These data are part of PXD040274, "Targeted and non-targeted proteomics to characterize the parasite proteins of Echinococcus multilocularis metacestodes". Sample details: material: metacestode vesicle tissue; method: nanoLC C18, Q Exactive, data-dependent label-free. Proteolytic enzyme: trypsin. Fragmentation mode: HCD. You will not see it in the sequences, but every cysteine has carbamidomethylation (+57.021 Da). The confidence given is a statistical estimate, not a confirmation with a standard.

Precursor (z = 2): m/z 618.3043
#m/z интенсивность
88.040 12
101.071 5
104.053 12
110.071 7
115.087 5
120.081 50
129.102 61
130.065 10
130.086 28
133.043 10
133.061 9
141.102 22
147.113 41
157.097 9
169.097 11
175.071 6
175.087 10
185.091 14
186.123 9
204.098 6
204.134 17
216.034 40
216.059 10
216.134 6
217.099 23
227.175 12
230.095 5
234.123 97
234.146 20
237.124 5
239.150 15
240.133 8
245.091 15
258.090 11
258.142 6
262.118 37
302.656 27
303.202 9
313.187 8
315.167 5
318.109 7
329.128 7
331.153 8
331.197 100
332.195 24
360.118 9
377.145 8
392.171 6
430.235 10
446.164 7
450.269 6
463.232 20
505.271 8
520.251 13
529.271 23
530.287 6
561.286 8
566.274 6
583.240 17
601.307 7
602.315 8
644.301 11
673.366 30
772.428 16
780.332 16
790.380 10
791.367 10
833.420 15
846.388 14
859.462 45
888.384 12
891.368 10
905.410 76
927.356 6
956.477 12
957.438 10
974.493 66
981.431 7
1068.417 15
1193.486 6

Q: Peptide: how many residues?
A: Residue count: 11.

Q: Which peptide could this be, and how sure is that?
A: NFDSVARDPSK
Posterior probability: 0.99
Alternatives: nothing close

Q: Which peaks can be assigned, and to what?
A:
88.04 imm D
120.08 imm F
129.10 y_1-18
130.09 y_1-17
147.11 y_1
157.10 int(PS-28)
185.09 int(PS)
216.13 y_2-18
234.12 a_2
234.15 y_2
245.09 b_2-17
262.12 b_2
313.19 y_3-18
331.20 y_3
360.12 b_3-17
377.15 b_3
430.24 y_8^2
446.16 b_4-18
561.29 y_10^2
602.32 y_5
673.37 y_6
772.43 y_7
790.38 b_7
859.46 y_8
888.38 b_8-17
905.41 b_8
956.48 y_9-18
974.49 y_9
Likely interfering peptide: APCQGEMCVGK/2 at m/z 618.76, with b_2 169.10, y_2 204.13, y_3 303.20, b_3 329.13, y_4 463.23, y_7 780.33